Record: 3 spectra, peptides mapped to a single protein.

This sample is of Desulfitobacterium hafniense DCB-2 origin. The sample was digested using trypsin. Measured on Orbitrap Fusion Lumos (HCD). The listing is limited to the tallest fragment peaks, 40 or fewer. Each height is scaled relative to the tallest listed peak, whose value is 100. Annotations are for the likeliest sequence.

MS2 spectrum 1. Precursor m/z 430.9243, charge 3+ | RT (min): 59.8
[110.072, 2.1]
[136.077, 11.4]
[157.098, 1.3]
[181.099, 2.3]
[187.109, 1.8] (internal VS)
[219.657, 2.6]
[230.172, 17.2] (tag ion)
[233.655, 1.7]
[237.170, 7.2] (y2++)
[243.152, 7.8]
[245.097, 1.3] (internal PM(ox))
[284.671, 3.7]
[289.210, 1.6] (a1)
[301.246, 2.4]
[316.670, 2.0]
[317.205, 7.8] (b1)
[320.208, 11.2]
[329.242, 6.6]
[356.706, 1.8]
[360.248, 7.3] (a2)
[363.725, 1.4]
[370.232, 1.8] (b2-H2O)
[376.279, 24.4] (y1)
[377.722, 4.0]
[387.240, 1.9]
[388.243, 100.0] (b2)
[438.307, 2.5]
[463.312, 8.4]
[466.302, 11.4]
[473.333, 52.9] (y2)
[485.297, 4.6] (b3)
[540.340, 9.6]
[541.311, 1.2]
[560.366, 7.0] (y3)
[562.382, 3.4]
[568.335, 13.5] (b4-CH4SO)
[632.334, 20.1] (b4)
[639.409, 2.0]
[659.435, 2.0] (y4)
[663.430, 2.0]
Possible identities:
1. (tmt)-SAPM(ox)VSPK(tmt)	secure

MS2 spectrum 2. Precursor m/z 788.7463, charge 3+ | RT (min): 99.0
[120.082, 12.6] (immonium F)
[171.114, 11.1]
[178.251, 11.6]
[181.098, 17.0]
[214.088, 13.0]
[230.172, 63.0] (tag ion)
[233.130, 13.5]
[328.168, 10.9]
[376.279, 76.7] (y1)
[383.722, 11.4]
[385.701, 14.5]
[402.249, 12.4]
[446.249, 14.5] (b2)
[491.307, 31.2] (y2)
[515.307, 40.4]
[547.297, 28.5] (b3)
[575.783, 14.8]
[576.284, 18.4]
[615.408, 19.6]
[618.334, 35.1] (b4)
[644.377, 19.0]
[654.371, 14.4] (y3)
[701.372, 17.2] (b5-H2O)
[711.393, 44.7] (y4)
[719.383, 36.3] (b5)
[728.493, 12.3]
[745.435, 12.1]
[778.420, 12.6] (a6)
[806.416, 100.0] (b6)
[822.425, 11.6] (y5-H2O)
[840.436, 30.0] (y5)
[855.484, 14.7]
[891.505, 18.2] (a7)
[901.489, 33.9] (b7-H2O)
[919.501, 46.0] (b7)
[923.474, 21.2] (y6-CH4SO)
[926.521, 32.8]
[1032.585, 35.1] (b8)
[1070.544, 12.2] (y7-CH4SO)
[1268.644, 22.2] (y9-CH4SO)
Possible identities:
1. (tmt)-SETATSILPTFM(ox)EGYDK(tmt)	probable
2. (tmt)-SETATSILP(ox)TFMEGYDK(tmt)	outside chance
The peaks do not settle the modification site.

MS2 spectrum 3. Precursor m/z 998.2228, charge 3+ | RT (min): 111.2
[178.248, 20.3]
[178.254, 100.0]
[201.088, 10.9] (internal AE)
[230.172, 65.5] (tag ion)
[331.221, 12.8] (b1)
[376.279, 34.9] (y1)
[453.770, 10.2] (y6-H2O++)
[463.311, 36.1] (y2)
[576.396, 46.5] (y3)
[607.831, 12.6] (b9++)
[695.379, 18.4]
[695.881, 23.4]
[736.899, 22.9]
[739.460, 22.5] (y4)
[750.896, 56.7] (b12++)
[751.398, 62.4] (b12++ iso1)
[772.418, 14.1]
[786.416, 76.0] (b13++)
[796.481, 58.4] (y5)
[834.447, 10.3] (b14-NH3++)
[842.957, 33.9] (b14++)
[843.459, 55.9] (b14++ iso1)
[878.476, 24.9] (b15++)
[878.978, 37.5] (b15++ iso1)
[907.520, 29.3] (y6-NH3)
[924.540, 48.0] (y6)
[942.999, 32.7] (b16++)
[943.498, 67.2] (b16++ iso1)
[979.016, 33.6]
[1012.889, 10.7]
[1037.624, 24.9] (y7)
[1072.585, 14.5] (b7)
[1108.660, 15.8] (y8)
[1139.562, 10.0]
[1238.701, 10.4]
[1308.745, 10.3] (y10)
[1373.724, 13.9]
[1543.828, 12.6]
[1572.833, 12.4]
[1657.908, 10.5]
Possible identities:
1. (tmt)-TNPRPYNAATGQALAEAIQGYLSK(tmt)	secure

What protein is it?
4-phytase (Dhaf_0453, B8G1Z7).

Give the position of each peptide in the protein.
SAPMVSPK (184-191), SETATSILPTFMEGYDK (327-343), TNPRPYNAATGQALAEAIQGYLSK (373-396).

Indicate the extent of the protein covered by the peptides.
49 out of 526 residues (9%).